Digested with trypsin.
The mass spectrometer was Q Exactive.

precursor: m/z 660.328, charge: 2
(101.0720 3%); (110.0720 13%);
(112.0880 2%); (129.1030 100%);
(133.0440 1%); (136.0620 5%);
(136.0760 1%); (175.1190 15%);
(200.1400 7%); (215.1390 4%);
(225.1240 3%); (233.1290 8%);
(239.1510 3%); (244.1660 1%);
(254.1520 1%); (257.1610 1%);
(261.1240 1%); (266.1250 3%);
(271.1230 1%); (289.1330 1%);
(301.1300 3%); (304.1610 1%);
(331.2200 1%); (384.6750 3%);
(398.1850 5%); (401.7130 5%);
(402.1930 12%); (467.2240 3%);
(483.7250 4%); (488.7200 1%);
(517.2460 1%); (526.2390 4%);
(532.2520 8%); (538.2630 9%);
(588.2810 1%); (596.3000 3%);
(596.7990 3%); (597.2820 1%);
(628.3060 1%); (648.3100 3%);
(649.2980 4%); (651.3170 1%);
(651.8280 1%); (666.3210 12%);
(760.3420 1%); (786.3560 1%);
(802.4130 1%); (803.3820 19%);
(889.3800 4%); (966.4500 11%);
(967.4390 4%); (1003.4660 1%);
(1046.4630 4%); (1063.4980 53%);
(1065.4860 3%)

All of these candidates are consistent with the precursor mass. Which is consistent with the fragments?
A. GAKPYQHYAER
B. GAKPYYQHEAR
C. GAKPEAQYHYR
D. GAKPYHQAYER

D (GAKPYHQAYER). Matched b and y fragment ions: 11 for A, 9 for B, 7 for C and 13 for D.

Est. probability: 99%
Peak assignments:
  175.1190 y1 +R
  304.1610 y2 +E
  467.2240 y3 +Y
  538.2630 y4 +A
  666.3210 y5 +Q
  803.3820 y6 +H
  402.1930 y6++
  966.4500 y7 +Y
  483.7250 y7++
  1063.4980 y8 +P
  532.2520 y8++
  596.3000 y9++ +K
  257.1610 b3 +GAK
  648.3100 y5-H2O
  649.2980 y5-NH3
  786.3560 y6-NH3
  1046.4630 y8-NH3
  239.1510 b3-H2O
  101.0720 a2
  651.3170 prec-H2O++
  200.1400 int AK
  233.1290 int PY-CO
  261.1240 int PY
  266.1250 int HQ
  301.1300 int YH
  398.1850 int PYH
  526.2390 int PYHQ
  597.2820 int PYHQA
  760.3420 int PYHQAY
  110.0720 imm(H)
  112.0880 imm(R-NH3)
  136.0760 imm(Y)
  596.7990 y9++ M+1